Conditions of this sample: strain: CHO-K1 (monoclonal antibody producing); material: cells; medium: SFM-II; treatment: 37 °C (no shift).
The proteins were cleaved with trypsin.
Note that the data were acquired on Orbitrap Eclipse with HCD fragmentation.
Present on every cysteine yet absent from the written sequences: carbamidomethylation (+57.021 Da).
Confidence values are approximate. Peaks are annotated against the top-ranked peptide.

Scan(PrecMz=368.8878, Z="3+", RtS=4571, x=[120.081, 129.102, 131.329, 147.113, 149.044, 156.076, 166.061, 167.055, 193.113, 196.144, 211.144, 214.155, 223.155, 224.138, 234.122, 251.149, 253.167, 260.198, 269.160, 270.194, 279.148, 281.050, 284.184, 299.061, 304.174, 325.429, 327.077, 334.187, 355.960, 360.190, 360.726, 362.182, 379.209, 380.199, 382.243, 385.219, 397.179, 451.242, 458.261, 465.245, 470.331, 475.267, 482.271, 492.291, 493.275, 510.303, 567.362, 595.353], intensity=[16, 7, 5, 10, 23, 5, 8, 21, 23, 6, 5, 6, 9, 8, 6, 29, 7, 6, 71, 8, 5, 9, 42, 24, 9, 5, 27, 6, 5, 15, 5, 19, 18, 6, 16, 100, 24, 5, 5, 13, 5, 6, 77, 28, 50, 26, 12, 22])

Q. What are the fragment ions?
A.
* 269.160 = y2
* 382.243 = y3
* 510.303 = y4
* 360.726 = y6^2
* 270.194 = b2
* 385.219 = b3
* 193.113 = b3^2
* 482.271 = b4
* 595.353 = b5
* 251.149 = y2-18
* 492.291 = y4-18
* 493.275 = y4-17
* 253.167 = b2-17
* 465.245 = b4-17
* 567.362 = a5
* 211.144 = int. PL
* 379.209 = int. QIH

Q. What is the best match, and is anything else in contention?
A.
  LRDPLQIHL (99%)

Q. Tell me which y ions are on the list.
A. y2, y3, y4 and y6.

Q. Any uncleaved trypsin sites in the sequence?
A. Total missed: 1 (after R2).